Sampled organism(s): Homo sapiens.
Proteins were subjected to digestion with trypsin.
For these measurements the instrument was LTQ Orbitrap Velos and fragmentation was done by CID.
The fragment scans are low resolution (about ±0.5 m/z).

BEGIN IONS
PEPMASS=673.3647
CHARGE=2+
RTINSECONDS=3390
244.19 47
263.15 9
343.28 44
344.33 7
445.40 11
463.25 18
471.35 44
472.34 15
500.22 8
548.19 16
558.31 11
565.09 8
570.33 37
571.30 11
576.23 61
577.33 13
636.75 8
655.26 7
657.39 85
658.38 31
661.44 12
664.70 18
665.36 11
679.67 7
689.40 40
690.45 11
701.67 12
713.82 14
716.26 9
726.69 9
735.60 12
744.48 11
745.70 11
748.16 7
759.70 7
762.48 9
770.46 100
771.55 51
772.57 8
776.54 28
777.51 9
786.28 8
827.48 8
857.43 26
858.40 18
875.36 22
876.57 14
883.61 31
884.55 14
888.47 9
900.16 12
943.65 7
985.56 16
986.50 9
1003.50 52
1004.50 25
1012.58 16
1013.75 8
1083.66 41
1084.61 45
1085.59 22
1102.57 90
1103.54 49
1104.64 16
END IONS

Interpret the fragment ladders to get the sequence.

The uncharged mass of the precursor at m/z 673.3647 (2+) is 1344.715 Da.

In the y series, reading runs from the C-terminus and begins at water plus a proton (19.018):
y2 244.19: +225.17 = a gap consistent with K/Q + P
y3 343.28: +99.09 = V
y4 471.35: +128.07 = K/Q
y5 570.33: +98.98 = V
y6 657.39: +87.06 = S
y7 770.46: +113.07 = L/I
y8 883.61: +113.15 = L/I
y9 1012.58: +128.97 = E
y10 1083.66: +71.08 = A
Subtract the last y ion from the whole peptide (MH+): 262.06 = a gap consistent with D + F, or D + M(+15.99), or M + M, or V + Y

The b ladder begins at 1.007 (a proton) and is read from the N-terminus:
b2 263.15: +262.14 = a gap consistent with D + F, or D + M(+15.99), or M + M, or V + Y
b4 463.25: +200.10 = a gap consistent with A + E, or C + P, or L/I + S, or T + V
b5 576.23: +112.98 = L/I
b6 689.40: +113.17 = L/I
b(n) 875.36: +185.96 = a gap consistent with W, or A + D, or E + G, or S + V
b(n) 1003.50: +128.14 = K/Q
b(n) 1102.57: +99.07 = V
Spacing between the final b ion and MH+ minus water: 225.14 = a gap consistent with K/Q + P

The steps fix <gap 262.14>AELLSV(K/Q)V<gap 225.17>, where a mass stands for residues that they leave open. Each L may be isoleucine.

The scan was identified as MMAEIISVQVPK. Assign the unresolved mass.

262.14 Da is MM, whose residues add up to 262.081.
225.17 Da is PK, whose residues add up to 225.148.
Calculated mass 1344.715 Da; observed 1344.715 Da.

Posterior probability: 99%
Annotation:
y7	770.46
b10	1102.57
y6	657.39
b5	576.23
b9	1003.50
y7 M+1	771.55
b10 M+1	1103.54
y2	244.19
b10-H2O	1084.61
y3	343.28
y4	471.35
y10	1083.66
b6	689.40
y5	570.33
y6 M+1	658.38
y8	883.61
b8-H2O	857.43
b9 M+1	1004.50
b8	875.36
b4	463.25
b8-H2O M+1	858.40
y9	1012.58
b9-H2O	985.56
a5	548.19
y4 M+1	472.34
y8 M+1	884.55
b5 M+1	577.33
y5 M+1	571.30
b6 M+1	690.45
b5-H2O	558.31
b2	263.15
y9 M+1	1013.75